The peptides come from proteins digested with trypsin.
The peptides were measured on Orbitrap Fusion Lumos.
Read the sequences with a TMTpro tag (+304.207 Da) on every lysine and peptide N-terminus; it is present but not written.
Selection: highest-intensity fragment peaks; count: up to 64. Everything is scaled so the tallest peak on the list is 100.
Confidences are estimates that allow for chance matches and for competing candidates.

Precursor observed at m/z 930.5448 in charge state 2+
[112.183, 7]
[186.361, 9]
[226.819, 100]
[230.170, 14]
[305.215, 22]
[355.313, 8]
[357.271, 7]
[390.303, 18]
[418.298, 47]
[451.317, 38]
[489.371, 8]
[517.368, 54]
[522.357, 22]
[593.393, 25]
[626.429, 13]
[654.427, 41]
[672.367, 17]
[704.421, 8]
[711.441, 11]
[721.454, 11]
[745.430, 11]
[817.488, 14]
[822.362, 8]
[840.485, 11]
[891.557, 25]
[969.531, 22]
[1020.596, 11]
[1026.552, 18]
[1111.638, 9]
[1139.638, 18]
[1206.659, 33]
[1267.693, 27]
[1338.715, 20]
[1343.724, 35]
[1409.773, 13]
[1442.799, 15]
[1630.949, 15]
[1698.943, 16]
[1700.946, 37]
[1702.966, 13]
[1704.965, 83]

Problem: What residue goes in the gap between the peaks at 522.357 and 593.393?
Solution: The residue matching the gap of 71.036 is alanine (A), residue mass 71.037.

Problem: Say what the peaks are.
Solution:
mz,ion
451.317,y1 +K
522.357,y2 +A
593.393,y3 +A
721.454,y4 +Q
891.557,y6 +GL
1020.596,y7 +E
1206.659,y9 +GE
1343.724,y10 +H
672.367,y10++
1442.799,y11 +V
418.298,b1 +L
517.368,b2 +V
654.427,b3 +H
711.441,b4 +G
840.485,b5 +E
969.531,b6 +E
1026.552,b7 +G
1139.638,b8 +L
1267.693,b9 +Q
1338.715,b10 +A
1409.773,b11 +A
704.421,y4-NH3
390.303,a1
489.371,a2
626.429,a3
1111.638,a8
305.215,intact tag

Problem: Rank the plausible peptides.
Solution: LVHGEEGLQAAK
Conf.: high, 99%